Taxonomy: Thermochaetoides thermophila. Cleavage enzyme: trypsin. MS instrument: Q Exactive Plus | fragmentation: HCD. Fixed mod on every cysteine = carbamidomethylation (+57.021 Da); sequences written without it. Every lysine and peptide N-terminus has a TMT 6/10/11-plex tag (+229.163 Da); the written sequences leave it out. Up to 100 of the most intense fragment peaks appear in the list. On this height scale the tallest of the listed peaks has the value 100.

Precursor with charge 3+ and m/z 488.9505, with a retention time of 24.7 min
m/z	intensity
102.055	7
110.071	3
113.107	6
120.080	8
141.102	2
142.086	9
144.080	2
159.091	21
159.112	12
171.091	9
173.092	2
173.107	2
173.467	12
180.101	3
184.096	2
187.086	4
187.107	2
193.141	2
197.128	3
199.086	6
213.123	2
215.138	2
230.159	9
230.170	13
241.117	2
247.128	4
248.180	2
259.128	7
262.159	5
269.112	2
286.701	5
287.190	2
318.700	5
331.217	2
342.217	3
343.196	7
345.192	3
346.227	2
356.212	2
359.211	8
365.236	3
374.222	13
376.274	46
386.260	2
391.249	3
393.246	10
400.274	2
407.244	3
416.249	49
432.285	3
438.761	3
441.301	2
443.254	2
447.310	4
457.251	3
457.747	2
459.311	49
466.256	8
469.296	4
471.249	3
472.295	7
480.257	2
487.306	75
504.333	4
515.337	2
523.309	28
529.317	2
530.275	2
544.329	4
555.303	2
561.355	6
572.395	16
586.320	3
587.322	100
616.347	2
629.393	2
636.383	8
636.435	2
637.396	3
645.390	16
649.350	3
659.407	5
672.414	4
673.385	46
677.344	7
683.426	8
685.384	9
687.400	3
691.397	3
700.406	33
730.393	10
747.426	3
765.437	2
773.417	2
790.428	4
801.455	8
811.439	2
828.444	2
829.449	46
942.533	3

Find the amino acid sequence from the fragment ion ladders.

For the precursor at m/z 488.9505 in charge state 3+, the neutral mass is 1463.830 Da.

The y-ion series, read from the C-terminus, with a start of 19.018 (water plus a proton):
y1 376.274: +357.256 = K(+229.16)
y2 523.309: +147.035 = M(+15.99)
y4 765.437: +242.128 = a gap that may be E + L/I (this step gives no order)
Last y ion to whole peptide (MH+): 699.40 = a stretch that the mass alone does not identify

Beginning at a proton (1.007), read the b ions from the N-terminus:
b1 359.211: +358.204 = E with the terminal +229.16
b2 472.295: +113.084 = L/I
b3 587.322: +115.027 = D
b4 700.406: +113.084 = L/I
b5 829.449: +129.043 = E
b6 942.533: +113.084 = L/I
MH+ less water exceeds the last b ion by 504.29, corresponding to a gap that may be K(+229.16) + M(+15.99) (this step gives no order)

Matched peptide: ELDIELM[+15.9949]K. Calculated mass: 1463.831 Da. The steps do not tell L from I, so the letters chosen there are not shown by the ladders.

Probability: 0.99
Assignments:
  102.055 imm. E
  230.159 y2-CH4SO 2+
  230.170 whole tag
  262.159 y2 2+
  286.701 y3-CH4SO 2+
  318.700 y3 2+
  331.217 a1
  359.211 b1
  376.274 y1
  459.311 y2-CH4SO
  472.295 b2
  523.309 y2
  572.395 y3-CH4SO
  587.322 b3
  672.414 a4
  700.406 b4
  747.426 y4-H2O
  765.437 y4
  801.455 a5
  811.439 b5-H2O
  829.449 b5
  942.533 b6